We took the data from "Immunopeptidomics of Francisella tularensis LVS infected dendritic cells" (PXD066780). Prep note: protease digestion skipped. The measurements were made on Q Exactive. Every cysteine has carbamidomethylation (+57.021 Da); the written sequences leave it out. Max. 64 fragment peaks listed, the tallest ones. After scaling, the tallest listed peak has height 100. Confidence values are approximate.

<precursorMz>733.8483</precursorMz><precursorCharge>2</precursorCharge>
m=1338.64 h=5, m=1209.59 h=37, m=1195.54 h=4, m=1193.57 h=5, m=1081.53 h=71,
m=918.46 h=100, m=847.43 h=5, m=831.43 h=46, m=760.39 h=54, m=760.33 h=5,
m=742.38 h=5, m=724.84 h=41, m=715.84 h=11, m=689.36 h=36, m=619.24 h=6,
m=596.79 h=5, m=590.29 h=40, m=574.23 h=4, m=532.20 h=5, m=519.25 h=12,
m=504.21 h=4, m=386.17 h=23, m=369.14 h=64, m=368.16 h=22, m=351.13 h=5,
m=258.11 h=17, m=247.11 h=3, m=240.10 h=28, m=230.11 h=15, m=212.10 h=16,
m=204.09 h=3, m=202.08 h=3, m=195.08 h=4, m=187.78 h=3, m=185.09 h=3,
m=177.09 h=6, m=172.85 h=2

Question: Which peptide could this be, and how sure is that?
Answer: QEQYSAAVARGESA
How sure: firm, 99%

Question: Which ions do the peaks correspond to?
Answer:
ion	m/z
y2	177.09
a2	230.11
b2-H2O	240.10
b2	258.11
b3-H2O	368.16
b3-NH3	369.14
b3	386.17
y5	519.25
b4-NH3	532.20
y6	590.29
b5-NH3	619.24
y7	689.36
prec-H2O 2+	724.84
y8-H2O	742.38
b7-H2O	760.33
y8	760.39
y9	831.43
y10	918.46
y11	1081.53
y12	1209.59
y13	1338.64

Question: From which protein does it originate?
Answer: Inter-alpha-trypsin inhibitor heavy chain H4 (ITIH4, Q3T052, Bos taurus), residues 103 to 116.